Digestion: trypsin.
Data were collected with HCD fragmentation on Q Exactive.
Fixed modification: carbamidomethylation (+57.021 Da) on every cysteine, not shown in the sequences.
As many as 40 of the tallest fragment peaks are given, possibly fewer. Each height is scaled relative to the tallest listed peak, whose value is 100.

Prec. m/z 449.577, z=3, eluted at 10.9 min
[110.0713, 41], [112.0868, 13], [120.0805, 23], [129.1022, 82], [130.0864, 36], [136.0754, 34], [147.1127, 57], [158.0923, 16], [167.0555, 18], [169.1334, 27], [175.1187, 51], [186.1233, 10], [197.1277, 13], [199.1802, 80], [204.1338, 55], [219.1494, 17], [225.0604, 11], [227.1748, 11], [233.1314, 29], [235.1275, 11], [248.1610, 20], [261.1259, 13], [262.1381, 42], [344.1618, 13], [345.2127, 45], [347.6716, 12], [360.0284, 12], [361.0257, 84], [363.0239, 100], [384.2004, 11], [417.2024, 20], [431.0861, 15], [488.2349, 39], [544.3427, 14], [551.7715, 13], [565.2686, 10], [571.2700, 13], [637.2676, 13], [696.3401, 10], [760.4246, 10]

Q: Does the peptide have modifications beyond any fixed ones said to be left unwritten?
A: No.

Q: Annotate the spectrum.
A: 147.1127 -> y(1) +K, 248.1610 -> y(2) +T, 345.2127 -> y(3) +P, 544.3427 -> y(5) +AK, 760.4246 -> y(7) +SE, 227.1748 -> b(2) +LI, 129.1022 -> y(1)-18, 130.0864 -> y(1)-17, 551.7715 -> y(11)-18^2+, 199.1802 -> a(2)

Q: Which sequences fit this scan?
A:
* LIEGSSSEAKPTK, probability 0.99